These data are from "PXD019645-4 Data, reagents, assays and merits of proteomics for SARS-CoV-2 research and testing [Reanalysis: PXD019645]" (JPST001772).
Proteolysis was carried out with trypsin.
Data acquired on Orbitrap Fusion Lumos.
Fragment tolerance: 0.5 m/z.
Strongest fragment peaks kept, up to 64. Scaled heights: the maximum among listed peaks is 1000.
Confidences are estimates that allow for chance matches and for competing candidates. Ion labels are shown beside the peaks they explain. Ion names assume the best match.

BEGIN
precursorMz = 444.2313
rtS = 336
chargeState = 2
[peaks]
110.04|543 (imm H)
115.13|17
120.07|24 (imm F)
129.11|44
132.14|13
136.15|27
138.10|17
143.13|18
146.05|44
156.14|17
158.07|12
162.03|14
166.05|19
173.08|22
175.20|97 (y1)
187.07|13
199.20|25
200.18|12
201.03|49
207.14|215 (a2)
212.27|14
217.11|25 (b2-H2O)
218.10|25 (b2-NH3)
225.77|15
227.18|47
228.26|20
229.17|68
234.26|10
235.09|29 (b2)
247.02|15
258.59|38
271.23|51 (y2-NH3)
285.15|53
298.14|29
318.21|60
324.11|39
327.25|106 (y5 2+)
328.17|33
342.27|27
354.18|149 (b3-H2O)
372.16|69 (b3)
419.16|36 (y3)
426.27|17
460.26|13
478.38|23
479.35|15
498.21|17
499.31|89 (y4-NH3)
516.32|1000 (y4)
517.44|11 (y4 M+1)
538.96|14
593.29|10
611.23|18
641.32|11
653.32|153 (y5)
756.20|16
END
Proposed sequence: SFHPMLR
Confidence: probable, 95%
Elemental formula: C40H62N12O9S
Theoretical neutral mass: 886.4483 Da
Precursor error: -0.3 ppm
Intensity explained: 73%
Cleavages seen: 4 of 6